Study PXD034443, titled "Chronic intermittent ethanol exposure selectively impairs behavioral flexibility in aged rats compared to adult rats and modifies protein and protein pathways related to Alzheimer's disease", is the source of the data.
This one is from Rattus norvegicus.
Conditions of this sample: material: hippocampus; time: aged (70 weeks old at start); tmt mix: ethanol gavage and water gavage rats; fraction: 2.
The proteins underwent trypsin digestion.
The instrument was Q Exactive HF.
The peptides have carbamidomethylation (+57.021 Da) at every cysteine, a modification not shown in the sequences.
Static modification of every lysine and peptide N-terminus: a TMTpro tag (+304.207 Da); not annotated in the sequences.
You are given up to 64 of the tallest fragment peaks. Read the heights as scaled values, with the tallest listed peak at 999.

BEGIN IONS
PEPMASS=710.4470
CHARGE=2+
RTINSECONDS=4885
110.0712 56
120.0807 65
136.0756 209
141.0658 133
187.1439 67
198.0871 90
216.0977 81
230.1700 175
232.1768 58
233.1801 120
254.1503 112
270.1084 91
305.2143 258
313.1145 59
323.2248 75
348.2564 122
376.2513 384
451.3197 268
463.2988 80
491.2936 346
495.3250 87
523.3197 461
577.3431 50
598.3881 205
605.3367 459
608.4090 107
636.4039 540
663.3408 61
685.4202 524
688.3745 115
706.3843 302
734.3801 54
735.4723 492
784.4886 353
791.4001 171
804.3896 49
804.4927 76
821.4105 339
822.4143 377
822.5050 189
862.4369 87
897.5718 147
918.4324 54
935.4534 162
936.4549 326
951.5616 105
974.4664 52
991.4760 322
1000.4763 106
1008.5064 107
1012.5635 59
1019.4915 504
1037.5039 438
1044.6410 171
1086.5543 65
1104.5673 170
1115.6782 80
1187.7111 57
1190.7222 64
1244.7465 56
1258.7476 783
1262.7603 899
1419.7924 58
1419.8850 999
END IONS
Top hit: AFIVSFK
ID confidence: 99%
Other candidates: n/a
Calculated monoisotopic mass: 1418.8783 Da | Mass error: +0.8 ppm | Matched intensity: 40% | Bond coverage: 6 of 6 | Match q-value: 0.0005 | Protein: Phosphopantothenate--cysteine ligase (Ppcs, D4A6X7) | Organism: Rattus norvegicus | Neutral mass: 1418.879 Da
What each peak is: 451.3197 (y1), 598.3881 (y2), 685.4202 (y3), 784.4886 (y4), 897.5718 (y5), 1044.6410 (y6), 376.2513 (b1), 523.3197 (b2), 636.4039 (b3), 735.4723 (b4), 822.5050 (b5), 804.4927 (b5-H2O), 951.5616 (b6-H2O), 348.2564 (a1), 495.3250 (a2), 608.4090 (a3), 1419.8850 (precursor), 120.0807 (imm. F), 305.2143 (cleaved tag)